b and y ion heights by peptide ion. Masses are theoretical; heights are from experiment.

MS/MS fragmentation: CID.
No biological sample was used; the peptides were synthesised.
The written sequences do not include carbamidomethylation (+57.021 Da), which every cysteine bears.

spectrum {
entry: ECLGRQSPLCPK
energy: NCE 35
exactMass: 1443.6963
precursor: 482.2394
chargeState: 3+
MZ	Intensity	Ion
147.113	0.009	y1
244.166	0.064	y2
259.144	0.004	y4(2+)
290.081	0.045	b2
307.670	0.267	y5(2+)
308.647	0.097	b5(2+)
351.186	0.079	y6(2+)
372.677	0.021	b6(2+)
403.165	0.021	b3
404.196	0.044	y3
415.215	0.027	y7(2+)
416.193	0.063	b7(2+)
460.186	0.027	b4
464.719	0.281	b8(2+)
493.266	0.081	y8(2+)
517.280	0.072	y4
521.777	0.792	y9(2+)
578.319	0.511	y10(2+)
601.276	0.017	b10(2+)
614.333	1.000	y5
616.287	0.086	b5
649.803	0.048	b11(2+)
658.334	0.024	y11(2+)
701.365	0.126	y6
744.346	0.014	b6
829.424	0.015	y7
831.378	0.011	b7
}

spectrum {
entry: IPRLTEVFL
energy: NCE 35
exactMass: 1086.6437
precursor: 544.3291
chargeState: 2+
MZ	Intensity	Ion
211.144	0.006	b2
279.170	0.569	y2
355.713	0.004	b6(2+)
367.245	0.032	b3
378.239	0.034	y3
405.248	0.095	b7(2+)
439.261	0.001	y7(2+)
478.782	0.828	b8(2+)
480.329	0.023	b4
487.787	0.072	y8(2+)
507.281	0.023	y4
581.377	0.044	b5
608.329	0.004	y5
710.420	0.148	b6
721.413	0.014	y6
809.488	1.000	b7
877.514	0.021	y7
956.556	0.274	b8
974.567	0.028	y8
}

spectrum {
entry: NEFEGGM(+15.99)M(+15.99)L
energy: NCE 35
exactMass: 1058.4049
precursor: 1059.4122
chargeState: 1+
MZ	Intensity	Ion
391.161	0.044	b3
426.173	0.163	y3
483.194	0.103	y4
520.204	0.205	b4
540.216	0.596	y5
577.225	0.023	b5
634.247	0.054	b6
669.258	0.343	y6
781.282	0.305	b7
816.327	1.000	y7
928.318	0.401	b8
945.369	0.119	y8
}